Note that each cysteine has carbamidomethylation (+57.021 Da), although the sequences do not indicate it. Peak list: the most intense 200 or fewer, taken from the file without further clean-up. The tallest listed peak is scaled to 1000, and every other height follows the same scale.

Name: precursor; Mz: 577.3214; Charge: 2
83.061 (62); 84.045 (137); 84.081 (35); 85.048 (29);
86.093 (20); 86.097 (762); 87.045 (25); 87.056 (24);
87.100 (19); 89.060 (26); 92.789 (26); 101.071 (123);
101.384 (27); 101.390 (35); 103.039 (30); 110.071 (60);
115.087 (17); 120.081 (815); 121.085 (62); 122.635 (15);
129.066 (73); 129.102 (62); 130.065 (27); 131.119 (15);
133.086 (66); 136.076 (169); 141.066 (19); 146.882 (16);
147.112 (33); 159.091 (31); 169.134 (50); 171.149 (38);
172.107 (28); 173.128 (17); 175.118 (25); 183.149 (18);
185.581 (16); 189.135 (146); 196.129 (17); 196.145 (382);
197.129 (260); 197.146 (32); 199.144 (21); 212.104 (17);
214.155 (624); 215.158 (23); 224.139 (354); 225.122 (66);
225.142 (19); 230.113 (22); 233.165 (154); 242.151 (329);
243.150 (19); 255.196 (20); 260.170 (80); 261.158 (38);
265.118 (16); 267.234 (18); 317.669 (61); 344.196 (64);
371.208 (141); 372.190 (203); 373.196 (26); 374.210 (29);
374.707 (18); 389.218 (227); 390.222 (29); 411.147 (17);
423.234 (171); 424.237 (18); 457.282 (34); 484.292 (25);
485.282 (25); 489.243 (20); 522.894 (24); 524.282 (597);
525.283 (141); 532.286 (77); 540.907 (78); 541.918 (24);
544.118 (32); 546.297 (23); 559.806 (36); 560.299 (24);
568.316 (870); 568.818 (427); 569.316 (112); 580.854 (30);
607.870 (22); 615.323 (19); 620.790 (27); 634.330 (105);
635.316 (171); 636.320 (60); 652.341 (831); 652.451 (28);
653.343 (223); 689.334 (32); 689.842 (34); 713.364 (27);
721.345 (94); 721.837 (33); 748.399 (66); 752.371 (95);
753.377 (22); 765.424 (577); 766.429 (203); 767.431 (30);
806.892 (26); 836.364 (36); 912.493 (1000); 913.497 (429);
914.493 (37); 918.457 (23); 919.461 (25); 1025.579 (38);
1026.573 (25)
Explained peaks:
189.135 y1
260.170 y2
423.234 y3
524.282 y4
652.341 y5
765.424 y6
912.493 y7
1025.579 y8
242.151 b2
389.218 b3
172.107 y1-NH3
634.330 y5-H2O
635.316 y5-NH3
317.669 y5-H2O++
748.399 y6-NH3
374.210 y6-H2O++
374.707 y6-NH3++
224.139 b2-H2O
225.122 b2-NH3
371.208 b3-H2O
372.190 b3-NH3
484.292 b4-H2O
101.071 a1
214.155 a2
568.316 p-H2O++
212.104 int(QT-H2O)
230.113 int(QT)
233.165 int(LF-CO)
261.158 int(LF)
265.118 int(TY)
84.045 Q-NH3 immonium
86.097 L/I immonium
120.081 F immonium
136.076 Y immonium
85.048 Q-NH3 immonium isotope
87.100 L/I immonium isotope
121.085 F immonium isotope
215.158 a2 isotope
225.142 b2-H2O isotope
373.196 b3-NH3 isotope
390.222 b3 isotope
424.237 y3 isotope
525.283 y4 isotope
568.818 p-H2O++ isotope
569.316 p-H2O++ 2nd isotope
636.320 y5-NH3 isotope
653.343 y5 isotope
766.429 y6 isotope
767.431 y6 2nd isotope
913.497 y7 isotope
914.493 y7 2nd isotope
Ranked matches:
  QLFLQTYAR(me) (near certain, 99%)
Chemical formula: C54H84N14O14
Error: -0.8 ppm
Share of listed intensity explained: 80%
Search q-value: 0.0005
Protein match: Coatomer subunit alpha (COPA, P53621)
Location: 957-965

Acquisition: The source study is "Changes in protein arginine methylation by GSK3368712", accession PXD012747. Organism(s): Homo sapiens. The protease used was trypsin. Ion dissociation was performed by HCD.